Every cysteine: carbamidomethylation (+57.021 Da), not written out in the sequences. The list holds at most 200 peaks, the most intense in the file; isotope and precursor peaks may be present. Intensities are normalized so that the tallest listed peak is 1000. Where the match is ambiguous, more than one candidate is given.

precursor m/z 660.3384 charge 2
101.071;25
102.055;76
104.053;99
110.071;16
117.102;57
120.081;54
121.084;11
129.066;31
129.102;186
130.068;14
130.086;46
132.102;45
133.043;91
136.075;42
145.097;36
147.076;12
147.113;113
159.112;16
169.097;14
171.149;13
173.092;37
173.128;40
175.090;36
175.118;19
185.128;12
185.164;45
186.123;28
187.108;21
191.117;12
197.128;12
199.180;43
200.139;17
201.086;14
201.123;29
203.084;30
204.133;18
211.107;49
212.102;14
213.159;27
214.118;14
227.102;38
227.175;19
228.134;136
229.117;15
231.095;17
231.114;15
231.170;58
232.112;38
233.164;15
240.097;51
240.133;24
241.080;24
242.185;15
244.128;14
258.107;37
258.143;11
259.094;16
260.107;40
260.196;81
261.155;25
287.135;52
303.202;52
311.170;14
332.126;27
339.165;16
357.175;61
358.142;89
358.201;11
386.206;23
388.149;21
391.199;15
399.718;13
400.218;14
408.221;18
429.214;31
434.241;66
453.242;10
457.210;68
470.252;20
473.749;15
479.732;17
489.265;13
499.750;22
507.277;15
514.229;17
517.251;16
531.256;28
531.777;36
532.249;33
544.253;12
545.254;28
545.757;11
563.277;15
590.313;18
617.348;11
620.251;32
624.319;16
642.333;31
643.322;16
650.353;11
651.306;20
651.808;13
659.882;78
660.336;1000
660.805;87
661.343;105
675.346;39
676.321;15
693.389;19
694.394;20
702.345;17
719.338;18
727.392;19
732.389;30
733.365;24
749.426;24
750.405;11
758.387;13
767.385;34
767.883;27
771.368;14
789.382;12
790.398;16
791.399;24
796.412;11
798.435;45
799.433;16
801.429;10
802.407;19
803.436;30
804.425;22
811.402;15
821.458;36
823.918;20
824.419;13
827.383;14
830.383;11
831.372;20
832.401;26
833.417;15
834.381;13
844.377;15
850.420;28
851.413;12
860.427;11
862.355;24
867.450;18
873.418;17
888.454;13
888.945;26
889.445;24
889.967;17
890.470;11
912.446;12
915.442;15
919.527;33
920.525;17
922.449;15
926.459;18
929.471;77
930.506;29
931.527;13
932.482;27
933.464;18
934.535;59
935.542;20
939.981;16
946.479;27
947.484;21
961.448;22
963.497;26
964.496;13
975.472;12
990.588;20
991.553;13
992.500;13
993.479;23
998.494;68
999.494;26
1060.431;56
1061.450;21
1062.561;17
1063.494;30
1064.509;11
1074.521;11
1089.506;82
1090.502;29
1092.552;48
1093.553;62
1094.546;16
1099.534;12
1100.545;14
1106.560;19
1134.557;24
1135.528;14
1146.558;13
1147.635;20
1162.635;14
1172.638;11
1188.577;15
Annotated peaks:
660.336,p²⁺
228.134,b2
104.053,Imm-M
133.043,Imm-C(cam)
1089.506,b9
929.471,b8
102.055,Imm-E
1093.553,y9 isotope
357.175,b3
231.170,y2
211.107,b2-NH3
1092.552,y9
132.102,y1
798.435,b7
1090.502,b9 isotope
850.420,y7
545.254,b9²⁺
332.126,internal-EAM
946.479,y8-NH3
213.159,y2-H2O
963.497,y8
832.401,y7-H2O
101.071,Imm-Q
947.484,y8-NH3 isotope
470.252,b4
727.392,b6
200.139,a2
339.165,b3-H2O
799.433,b7 isotope
391.199,y3
1188.577,b10
964.496,y8 isotope
399.718,b7²⁺
912.446,b8-NH3
545.757,b9²⁺ isotope
1074.521,y9-H2O
453.242,b4-NH3
Candidate: VQELKEAMCVI, probability 0.99
PTMs: only the fixed ones
Error: -0.2 ppm
Bond coverage: 8 of 10
Order not fixed by the main ion series: V1-Q2, K5-E6
Apparently also in the isolation window: TANVIQSVVFNK (2+), giving y1 147.113, b2 173.092, y2 261.155, b3 287.135, b4 386.206, y3 408.221, y6 693.389, y8 934.535

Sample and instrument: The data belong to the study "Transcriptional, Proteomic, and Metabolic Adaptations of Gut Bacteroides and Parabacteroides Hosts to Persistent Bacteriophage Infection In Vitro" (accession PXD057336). Digested with trypsin. Which instrument and fragmentation? Orbitrap Exploris 480 and HCD.